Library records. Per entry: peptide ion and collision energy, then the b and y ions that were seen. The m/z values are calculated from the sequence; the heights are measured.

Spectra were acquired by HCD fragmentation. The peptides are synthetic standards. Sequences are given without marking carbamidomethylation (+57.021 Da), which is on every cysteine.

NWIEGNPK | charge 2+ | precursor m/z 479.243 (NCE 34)
147.11	23	y1
244.17	89	y2
301.13	17	b2
329.18	7	y6^2
358.21	7	y3
414.21	6	b3
415.23	38	y4
544.27	78	y5
657.36	100	y6
843.44	3	y7

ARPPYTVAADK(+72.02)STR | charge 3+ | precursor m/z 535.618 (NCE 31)
175.12	100	y1
211.63	4	b4^2
228.15	17	b2
276.17	11	y2
293.16	4	b5^2
325.20	10	b3
343.68	5	b6^2
363.20	16	y3
375.19	8	y6^2
393.22	3	b7^2
410.71	15	y7^2
428.74	8	b8^2
464.26	4	b9^2
563.31	25	y4
585.31	23	b5
665.34	17	b12^2
678.34	38	y5
686.36	44	b6
749.38	72	y6
785.43	26	b7
820.42	63	y7
856.47	7	b8
919.48	21	y8
1020.53	3	y9

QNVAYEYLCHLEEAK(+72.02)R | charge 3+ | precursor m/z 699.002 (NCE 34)
175.12	44	y1
243.11	44	b2
288.16	77	y4^2
342.18	21	b3
375.24	11	y2
413.21	5	b4
446.27	36	y3
477.75	34	y7^2
575.31	42	y4
704.36	92	y5
817.44	94	y6
954.50	100	y7

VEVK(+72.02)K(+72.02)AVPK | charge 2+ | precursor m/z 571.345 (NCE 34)
147.11	31	y1
229.12	62	b2
244.17	100	y2
343.23	16	y3
407.76	6	y6^2
414.27	11	y4
457.29	10	y7^2
528.30	4	b4
614.39	27	y5
728.42	4	b5
799.46	10	b6
814.50	30	y6
913.57	37	y7
1042.61	14	y8

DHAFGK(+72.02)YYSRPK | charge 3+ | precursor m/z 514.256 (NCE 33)
147.11	3	y1
244.15	1	y4^2
244.17	9	y2
253.09	53	b2
324.13	42	b3
325.68	8	y5^2
364.67	5	b6^2
400.27	7	y3
471.20	17	b4
487.30	67	y4
507.27	3	y7^2
528.22	14	b5
535.79	5	y8^2
609.32	6	y9^2
644.84	7	y10^2
649.30	1	b10^2
650.36	100	y5
728.34	41	b6
813.43	68	y6
891.40	10	b7
1013.54	2	y7
1070.56	9	y8

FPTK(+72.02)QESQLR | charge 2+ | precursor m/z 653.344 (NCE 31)
175.12	22	y1
245.13	15	b2
288.20	11	y2
346.18	9	b3
380.70	1	y6^2
416.26	5	y3
480.76	11	y7^2
503.29	16	y4
531.28	3	y8^2
546.29	4	b4
579.81	100	y9^2
632.34	30	y5
674.35	3	b5
760.39	41	y6
803.39	4	b6
960.51	26	y7
1061.56	36	y8
1131.57	1	b9
1158.61	6	y9

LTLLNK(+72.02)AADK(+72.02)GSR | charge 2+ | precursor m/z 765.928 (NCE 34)
175.12	50	y1
215.14	38	b2
262.15	4	y2
319.17	10	y3
328.22	11	b3
519.29	31	y4
634.32	25	y5
705.35	50	y6
776.39	95	y7
976.51	48	y8
1090.55	100	y9
1203.63	42	y10
1316.72	18	y11
1417.76	7	y12

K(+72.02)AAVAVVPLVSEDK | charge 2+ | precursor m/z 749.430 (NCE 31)
147.11	7	y1
262.14	4	y2
272.16	43	b2
343.20	100	b3
356.22	1	b7^2
391.18	4	y3
394.21	1	y7^2
442.27	12	b4
461.29	1	b9^2
478.21	18	y4
493.28	1	y9^2
513.30	10	b5
577.28	10	y5
578.33	1	y11^2
612.37	8	b6
690.37	3	y6
711.44	1	b7
787.42	64	y7
886.49	24	y8
985.56	21	y9
1056.59	40	y10
1155.66	16	y11
1226.70	17	y12
1297.74	2	y13
1351.75	1	b13

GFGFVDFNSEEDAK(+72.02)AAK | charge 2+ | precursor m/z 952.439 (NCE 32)
147.11	54	y1
205.10	75	b2
218.15	29	y2
262.12	100	b3
289.19	56	y3
409.19	41	b4
489.30	56	y4
560.34	39	y5
623.28	11	b6
675.37	32	y6
804.41	52	y7
808.35	9	b14^2
843.87	4	b15^2
850.39	8	y15^2
879.39	2	b16^2
933.45	8	y8
1020.48	48	y9
1134.53	26	y10
1281.60	21	y11
1396.62	40	y12
1495.69	29	y13
1699.78	3	y15

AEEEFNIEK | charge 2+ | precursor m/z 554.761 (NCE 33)
147.11	26	y1
201.09	88	b2
276.16	31	y2
325.68	1	y5^2
330.13	9	b3
389.24	31	y3
459.17	1	b4
503.28	32	y4
650.35	50	y5
720.28	1	b6
779.39	45	y6
833.37	1	b7
908.44	100	y7
1037.48	8	y8